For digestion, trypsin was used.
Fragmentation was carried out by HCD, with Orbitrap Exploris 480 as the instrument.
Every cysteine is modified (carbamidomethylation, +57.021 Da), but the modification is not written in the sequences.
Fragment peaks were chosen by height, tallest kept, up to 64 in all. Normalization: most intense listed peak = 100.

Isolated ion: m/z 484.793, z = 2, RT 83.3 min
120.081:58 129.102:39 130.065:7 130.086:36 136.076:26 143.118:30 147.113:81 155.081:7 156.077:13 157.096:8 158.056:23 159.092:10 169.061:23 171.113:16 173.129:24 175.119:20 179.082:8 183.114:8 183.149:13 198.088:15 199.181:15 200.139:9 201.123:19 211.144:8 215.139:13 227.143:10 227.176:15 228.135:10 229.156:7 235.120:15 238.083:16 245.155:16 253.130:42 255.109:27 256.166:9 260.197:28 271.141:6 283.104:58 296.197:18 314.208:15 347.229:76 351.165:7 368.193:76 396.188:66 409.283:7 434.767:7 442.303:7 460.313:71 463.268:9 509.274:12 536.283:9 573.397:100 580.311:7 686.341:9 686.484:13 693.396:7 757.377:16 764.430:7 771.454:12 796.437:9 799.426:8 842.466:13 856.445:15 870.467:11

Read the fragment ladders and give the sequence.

The 2+ precursor ion, m/z 484.793, has neutral mass 967.571 Da.

y series | from C-terminus | start H2O + H+ (19.018):
y1 147.113: +128.095 = K
y2 260.197: +113.084 = L/I
y3 347.229: +87.032 = S
y4 460.313: +113.084 = L/I
y5 573.397: +113.084 = L/I
y6 686.484: +113.087 = L/I
Beyond the last y ion, up to the whole peptide (MH+): 282.09 = an open gap

b ions, from the N-terminus, starting at a proton (1.007):
b ion 169.061: +168.054 = an open gap
b ion 283.104: +114.043 = possibly N, or G + G
b ion 396.188: +113.084 = L/I
b ion 509.274: +113.086 = L/I

Together the steps give [gap 168.054][gap 114.043]LLLSLK, with each open stretch written as its mass. I and L are not distinguished.

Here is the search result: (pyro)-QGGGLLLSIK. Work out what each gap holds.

168.054 Da is (pyro)-QG, whose residues add up to 168.053.
114.043 Da is GG, whose residues add up to 114.043.
Total: 967.570 Da calculated, 967.571 Da from the precursor.

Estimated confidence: 99%
Fragment assignments: 129.10 y1-H2O, 130.09 y1-NH3, 143.12 int(GL-CO), 147.11 y1, 169.06 b2, 171.11 int(GL), 173.13 int(LS-CO), 183.11 int(LS-H2O), 198.09 a3, 199.18 int(LL-CO), 201.12 int(LS), 227.18 int(LL), 228.14 int(GGL), 255.11 a4, 260.20 y2, 283.10 b4, 296.20 int(LLS-H2O), 314.21 int(LLS), 347.23 y3, 368.19 a5, 396.19 b5, 442.30 y4-H2O, 460.31 y4, 509.27 b6, 573.40 y5, 686.48 y6